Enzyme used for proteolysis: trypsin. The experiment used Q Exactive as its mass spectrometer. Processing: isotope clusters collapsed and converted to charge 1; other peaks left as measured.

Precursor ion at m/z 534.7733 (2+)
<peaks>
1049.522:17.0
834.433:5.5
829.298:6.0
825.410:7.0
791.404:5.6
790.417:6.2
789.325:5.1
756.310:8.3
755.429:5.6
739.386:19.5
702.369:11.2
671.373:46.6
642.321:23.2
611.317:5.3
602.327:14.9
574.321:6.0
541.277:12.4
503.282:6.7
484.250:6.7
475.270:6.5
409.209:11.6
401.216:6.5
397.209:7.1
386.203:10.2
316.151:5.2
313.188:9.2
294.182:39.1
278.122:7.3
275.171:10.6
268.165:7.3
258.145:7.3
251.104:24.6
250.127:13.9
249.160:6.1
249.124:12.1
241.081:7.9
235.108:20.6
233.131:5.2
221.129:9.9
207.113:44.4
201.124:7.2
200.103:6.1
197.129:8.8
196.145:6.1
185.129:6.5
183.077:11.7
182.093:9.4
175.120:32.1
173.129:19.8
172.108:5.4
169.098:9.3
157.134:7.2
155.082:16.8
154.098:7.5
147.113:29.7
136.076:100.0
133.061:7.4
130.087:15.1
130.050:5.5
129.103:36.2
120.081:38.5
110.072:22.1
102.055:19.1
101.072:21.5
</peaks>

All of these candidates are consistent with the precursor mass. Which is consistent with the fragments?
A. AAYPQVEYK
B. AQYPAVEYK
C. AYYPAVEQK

Answer C: AYYPAVEQK.

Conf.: secure
Explained peaks:
mz,ion
101.072,immonium Q
102.055,immonium E
129.103,y1-H2O
130.087,y1-NH3
136.076,immonium Y
147.113,y1
207.113,a2
235.108,b2
258.145,y2-NH3
268.165,int. PAV
275.171,y2
386.203,y3-H2O
397.209,int. PAVE
409.209,y7-NH3++
503.282,y4
574.321,y5
671.373,y6
834.433,y7